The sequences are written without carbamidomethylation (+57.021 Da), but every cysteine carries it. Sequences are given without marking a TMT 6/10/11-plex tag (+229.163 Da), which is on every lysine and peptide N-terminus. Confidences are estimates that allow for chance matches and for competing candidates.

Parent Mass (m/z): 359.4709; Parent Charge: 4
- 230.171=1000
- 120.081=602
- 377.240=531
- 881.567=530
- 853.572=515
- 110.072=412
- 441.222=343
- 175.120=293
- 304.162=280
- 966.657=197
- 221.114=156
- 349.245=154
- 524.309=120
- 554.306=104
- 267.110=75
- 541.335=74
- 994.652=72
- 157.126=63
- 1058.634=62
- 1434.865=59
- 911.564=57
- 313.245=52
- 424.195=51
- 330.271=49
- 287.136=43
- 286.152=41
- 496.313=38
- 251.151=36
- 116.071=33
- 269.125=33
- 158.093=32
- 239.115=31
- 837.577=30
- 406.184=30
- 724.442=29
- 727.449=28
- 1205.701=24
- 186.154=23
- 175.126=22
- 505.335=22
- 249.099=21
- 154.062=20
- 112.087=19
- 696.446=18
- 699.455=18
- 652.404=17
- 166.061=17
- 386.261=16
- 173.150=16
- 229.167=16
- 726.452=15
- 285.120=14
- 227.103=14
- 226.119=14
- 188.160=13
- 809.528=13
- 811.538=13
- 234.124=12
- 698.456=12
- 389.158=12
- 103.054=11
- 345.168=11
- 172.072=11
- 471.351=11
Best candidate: FFKLHER (secure)
Modifications: only the fixed ones
Formula: C63[13C]8H109N15[15N]2O14
Monoisotopic mass: 1433.8549 Da
Matched intensity: 88%
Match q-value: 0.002
Source protein: Coronin-1C (CORO1C, Q9ULV4)
Neutral mass: 1433.854 Da
Explained peaks: 230.171 = tag ion; 120.081 = imm(F); 377.240 = b1; 881.567 = b3; 853.572 = a3; 110.072 = imm(H); 441.222 = y3; 175.120 = y1; 304.162 = y2; 966.657 = a4; 221.114 = y3++; 349.245 = a1; 524.309 = b2; 554.306 = y4; 267.110 = int HE; 994.652 = b4; 1058.634 = y6; 1434.865 = precursor; 911.564 = y5; 424.195 = y3-NH3; 287.136 = y2-NH3; 286.152 = y2-H2O; 496.313 = a2; 251.151 = int LH; 158.093 = y1-NH3; 239.115 = int HE-CO; 505.335 = int FK; 249.099 = int HE-H2O; 112.087 = imm(R-NH3); 471.351 = int KL

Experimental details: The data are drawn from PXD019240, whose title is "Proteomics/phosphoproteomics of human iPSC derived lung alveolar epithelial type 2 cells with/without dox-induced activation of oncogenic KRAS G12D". Sample from Homo sapiens. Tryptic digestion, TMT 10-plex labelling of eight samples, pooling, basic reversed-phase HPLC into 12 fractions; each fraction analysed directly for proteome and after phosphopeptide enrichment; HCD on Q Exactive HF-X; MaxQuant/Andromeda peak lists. Recorded for this sample: strain: iPSC line with NKX2-1 GFP and SFTPC tdTomato reporters; material: iPSC-derived alveolar epithelial type 2 cells; genotype: doxycycline-inducible KRAS G12D in AAVS1; extract: whole proteome; tmt mix: doxycycline vs vehicle. Proteins were proteolysed with trypsin. Spectrometer: Q Exactive HF-X. These are deconvoluted peaks, so an ion of higher charge, the precursor included, can appear at its 1+ m/z.